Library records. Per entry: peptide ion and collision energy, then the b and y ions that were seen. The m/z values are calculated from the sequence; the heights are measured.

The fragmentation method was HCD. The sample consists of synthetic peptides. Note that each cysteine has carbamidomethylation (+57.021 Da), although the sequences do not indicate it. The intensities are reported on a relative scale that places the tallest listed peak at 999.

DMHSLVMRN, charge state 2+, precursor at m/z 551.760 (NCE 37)
133.0608 , 70 y1
247.0747 , 13 b2
289.1619 , 44 y2
384.1336 , 332 b3
428.7265 , 393 y7^2+
471.1656 , 91 b4
485.7335 , 49 b8^2+
494.2468 , 25 y8^2+
519.2708 , 205 y4
584.2497 , 30 b5
632.3549 , 353 y5
683.3181 , 34 b6
719.3868 , 999 y6
856.4458 , 149 y7

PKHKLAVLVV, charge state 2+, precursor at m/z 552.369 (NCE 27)
118.0863 , 21 y1
217.1547 , 122 y2
226.1550 , 88 b2
330.2387 , 14 y3
338.2187 , 2 b6^2+
363.2139 , 11 b3
387.7529 , 44 b7^2+
429.3072 , 3 y4
439.7947 , 14 y8^2+
444.2949 , 342 b8^2+
491.3089 , 11 b4
493.8291 , 999 b9^2+
503.8422 , 14 y9^2+
604.3929 , 13 b5
613.4283 , 2 y6
675.4301 , 19 b6
741.5233 , 10 y7
774.4985 , 66 b7
878.5822 , 58 y8
887.5825 , 109 b8
986.6509 , 26 b9
1006.6772 , 2 y9

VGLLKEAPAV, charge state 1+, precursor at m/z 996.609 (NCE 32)
157.0972 , 12 b2
189.1234 , 8 y2
270.1812 , 525 b3
286.1761 , 103 y3
383.2653 , 192 b4
511.3603 , 90 b5
614.3508 , 156 y6
640.4028 , 552 b6
711.4399 , 999 b7
727.4349 , 45 y7
808.4927 , 56 b8
879.5298 , 62 b9
897.5404 , 15 y9

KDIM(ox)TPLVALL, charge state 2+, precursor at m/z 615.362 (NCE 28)
132.1019 , 72 y1
245.1860 , 309 y2
316.2231 , 53 y3
351.6782 , 23 b6^2+
357.2133 , 13 b3
408.2202 , 68 b7^2+
415.2915 , 10 y4
457.7544 , 352 b8^2+
493.2730 , 449 b9^2+
504.2487 , 24 b4
549.8150 , 47 b10^2+
605.2963 , 49 b5
625.4283 , 25 y6
815.4332 , 250 b7
914.5016 , 390 b8
985.5387 , 999 b9
1098.6228 , 129 b10

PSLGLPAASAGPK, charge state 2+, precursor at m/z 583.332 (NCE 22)
185.0921 , 110 b2
298.1761 , 78 b3
301.1870 , 15 y3
349.6952 , 7 y8^2+
355.1976 , 112 b4
459.2562 , 8 y5
468.2816 , 484 b5
491.2900 , 37 y11^2+
534.8060 , 15 y12^2+
565.3344 , 18 b6
601.3304 , 13 y7
698.3832 , 999 y8
707.4086 , 7 b8
811.4672 , 63 y9
865.4778 , 7 b10
868.4887 , 235 y10
922.4993 , 6 b11
981.5728 , 150 y11
1068.6047 , 76 y12

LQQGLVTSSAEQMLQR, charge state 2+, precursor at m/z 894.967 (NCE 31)
175.1190 , 102 y1
242.1499 , 367 b2
303.1775 , 76 y2
370.2085 , 72 b3
416.2616 , 82 y3
427.2299 , 118 b4
540.3140 , 78 b5
547.3021 , 83 y4
639.3824 , 31 b6
675.3607 , 148 y5
740.4301 , 7 b7
774.3959 , 6 y14^2+
804.4033 , 117 y6
827.4622 , 7 b8
875.4404 , 142 y7
962.4724 , 240 y8
1049.5044 , 408 y9
1150.5521 , 999 y10
1249.6205 , 582 y11
1362.7046 , 108 y12
1419.7261 , 324 y13
1547.7847 , 177 y14

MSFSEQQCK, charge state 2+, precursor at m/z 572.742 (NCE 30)
147.1128 , 87 y1
219.0798 , 345 b2
307.1435 , 277 y2
366.1482 , 34 b3
390.1713 , 24 y6^2+
435.2020 , 124 y3
453.1802 , 25 b4
463.7055 , 159 y7^2+
507.2215 , 12 y8^2+
563.2606 , 193 y4
582.2228 , 10 b5
692.3032 , 319 y5
779.3352 , 999 y6
926.4036 , 806 y7
1013.4357 , 806 y8

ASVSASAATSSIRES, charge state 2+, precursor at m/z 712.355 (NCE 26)
159.0764 , 108 b2
235.0925 , 28 y2
258.1448 , 95 b3
345.1768 , 239 b4
391.1936 , 280 y3
416.2140 , 138 b5
503.2460 , 89 b6
504.2776 , 131 y4
504.7515 , 18 y10^2+
540.2700 , 25 y11^2+
574.2831 , 97 b7
583.7860 , 39 y12^2+
591.3097 , 265 y5
595.3122 , 43 b13^2+
633.3203 , 95 y13^2+
645.3203 , 68 b8
659.8335 , 63 b14^2+
676.8362 , 15 y14^2+
678.3417 , 495 y6
746.3679 , 45 b9
779.3893 , 770 y7
833.4000 , 23 b10
850.4265 , 978 y8
920.4319 , 10 b11
921.4636 , 587 y9
1008.4956 , 999 y10
1079.5327 , 377 y11
1166.5648 , 529 y12
1189.6172 , 36 b13
1265.6332 , 30 y13

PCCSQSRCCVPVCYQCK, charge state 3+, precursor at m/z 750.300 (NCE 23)
258.0907 , 279 b2
307.1435 , 102 y2
418.1213 , 82 b3
477.7122 , 286 y7^2+
598.7068 , 298 b9^2+
633.2119 , 75 b5
648.2410 , 968 b10^2+
696.7674 , 93 b11^2+
746.3016 , 189 b12^2+
758.2960 , 132 y5
907.8486 , 106 b14^2+
954.4172 , 951 y7
996.4043 , 999 y15^2+
1076.4196 , 493 y16^2+

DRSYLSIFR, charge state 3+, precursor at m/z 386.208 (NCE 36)
175.1190 , 999 y1
272.1353 , 331 b2
322.1874 , 688 y2
359.1674 , 521 b3
435.2714 , 375 y3
522.2307 , 594 b4
522.3035 , 719 y4
635.3148 , 59 b5

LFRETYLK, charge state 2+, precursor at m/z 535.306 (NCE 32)
147.1128 , 748 y1
260.1969 , 267 y2
261.1598 , 24 b2
324.1792 , 29 b5^2+
405.2294 , 9 y6^2+
405.7109 , 24 b6^2+
417.2609 , 69 b3
423.2602 , 37 y3
462.2529 , 2 b7^2+
478.7636 , 53 y7^2+
524.3079 , 36 y4
546.3035 , 64 b4
647.3511 , 281 b5
653.3505 , 23 y5
809.4516 , 75 y6
810.4145 , 999 b6
923.4985 , 537 b7
956.5200 , 55 y7

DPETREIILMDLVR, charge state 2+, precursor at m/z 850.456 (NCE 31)
175.1190 , 28 y1
213.0870 , 2 b2
387.2714 , 60 y3
502.2984 , 3 y4
599.8105 , 4 b10^2+
629.3710 , 3 y10^2+
679.8948 , 100 y11^2+
744.4161 , 8 y12^2+
746.4229 , 8 y6
792.9425 , 999 y13^2+
859.5070 , 9 y7
954.4891 , 3 b8
972.5911 , 9 y8
1101.6337 , 10 y9
1198.6136 , 24 b10
1313.6406 , 18 b11

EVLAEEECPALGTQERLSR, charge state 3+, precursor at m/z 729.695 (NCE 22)
229.1183 , 225 b2
342.2024 , 107 b3
413.2395 , 50 b4
473.7569 , 59 y8^2+
542.2820 , 60 b5
614.3439 , 206 y11^2+
671.3246 , 13 b6
694.3592 , 327 y12^2+
758.8805 , 400 y13^2+
800.3672 , 12 b7
823.4017 , 831 y14^2+
887.9230 , 999 y15^2+
923.4416 , 949 y16^2+
979.9836 , 670 y17^2+

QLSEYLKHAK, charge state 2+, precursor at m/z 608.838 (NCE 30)
147.1128 , 394 y1
218.1499 , 317 y2
242.1499 , 182 b2
355.2088 , 402 y3
380.2292 , 37 y6^2+
483.3038 , 237 y4
488.2665 , 204 y8^2+
535.7851 , 121 b9^2+
544.8086 , 104 y9^2+
596.3879 , 220 y5
759.4512 , 280 y6
888.4938 , 150 y7
975.5258 , 999 y8
1088.6099 , 96 y9